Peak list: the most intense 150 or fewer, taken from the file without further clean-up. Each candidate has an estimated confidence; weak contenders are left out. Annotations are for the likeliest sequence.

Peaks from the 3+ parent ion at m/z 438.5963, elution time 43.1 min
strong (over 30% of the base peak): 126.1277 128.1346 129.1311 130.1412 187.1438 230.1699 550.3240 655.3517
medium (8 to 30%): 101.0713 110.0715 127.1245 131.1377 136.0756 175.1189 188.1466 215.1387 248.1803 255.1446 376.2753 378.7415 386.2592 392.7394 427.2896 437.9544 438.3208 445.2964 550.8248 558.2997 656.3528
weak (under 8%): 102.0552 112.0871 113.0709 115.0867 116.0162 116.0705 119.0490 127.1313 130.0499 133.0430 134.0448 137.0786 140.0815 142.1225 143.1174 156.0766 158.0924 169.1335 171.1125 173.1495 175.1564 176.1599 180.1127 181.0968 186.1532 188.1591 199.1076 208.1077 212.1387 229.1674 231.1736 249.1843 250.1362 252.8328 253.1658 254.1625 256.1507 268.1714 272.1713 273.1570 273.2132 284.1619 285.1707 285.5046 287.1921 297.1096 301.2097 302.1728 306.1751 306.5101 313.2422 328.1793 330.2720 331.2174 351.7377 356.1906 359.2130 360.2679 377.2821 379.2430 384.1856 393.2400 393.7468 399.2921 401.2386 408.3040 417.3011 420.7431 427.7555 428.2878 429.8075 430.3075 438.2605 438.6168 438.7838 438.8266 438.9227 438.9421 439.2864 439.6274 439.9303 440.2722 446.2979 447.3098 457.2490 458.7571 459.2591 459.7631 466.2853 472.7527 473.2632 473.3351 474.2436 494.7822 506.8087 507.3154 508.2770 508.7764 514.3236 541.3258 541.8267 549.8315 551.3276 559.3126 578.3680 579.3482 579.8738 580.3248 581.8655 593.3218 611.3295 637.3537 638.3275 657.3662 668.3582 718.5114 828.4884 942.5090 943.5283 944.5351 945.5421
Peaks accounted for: y(1) +R 175.12, y(2) +P 272.17, y(4) +GQ 457.25, y(5) +T 558.30, y(6) +P 655.35, y(6)^2 328.18, y(7)^2 +K[TMT6plex] 506.81, y(8)^2 +S 550.32, b(2) +TI 215.14, b(3) +S 302.17, b(5)^2 +K[TMT6plex]P 378.74, y(1)-NH3 158.09, y(2)-H2O 254.16, y(2)-NH3 255.14, y(6)-NH3 638.33, b(3)-H2O 284.16, a(2) 187.14, PTGQ internal 384.19, imm. Q 101.07, imm. R-NH3 112.09, tag ion 230.17, reporter 126.13, reporter 127.12, reporter 127.13, reporter 128.13, reporter 129.13, reporter 130.14, reporter 131.14, a(2)+i 188.15, tag ion+i 231.17, y(2)-NH3+i 256.15, b(5)^2+i 379.24, y(7)^2+i 507.32, y(8)^2+i 550.82, y(8)^2+2i 551.33, y(6)+i 656.35
Candidates: {"TISK[TMT6plex]PTGQPR": 0.99}
Modified residues: a TMT 6/10/11-plex tag on K4
Molecular formula: C54[13C]4H101N16[15N]O17
Calculated monoisotopic mass: 1312.7666 Da
Intensity explained: 62%
Backbone bonds with an ion: 7 of 9

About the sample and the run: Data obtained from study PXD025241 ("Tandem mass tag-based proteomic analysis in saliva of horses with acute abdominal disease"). organism=Equus caballus. The study asks how the salivary proteome of horses changes with acute abdominal disease, to find possible biomarkers. Saliva from diseased horses and healthy horses was labelled with TMT 6-plex and run in multiplexed sets, each containing a pooled internal standard. Conditions of this sample: material: saliva; mixed conditions: acute abdominal disease and healthy horses with pooled internal standard. Enzyme: trypsin. Measurements were performed with Q Exactive Plus as the instrument.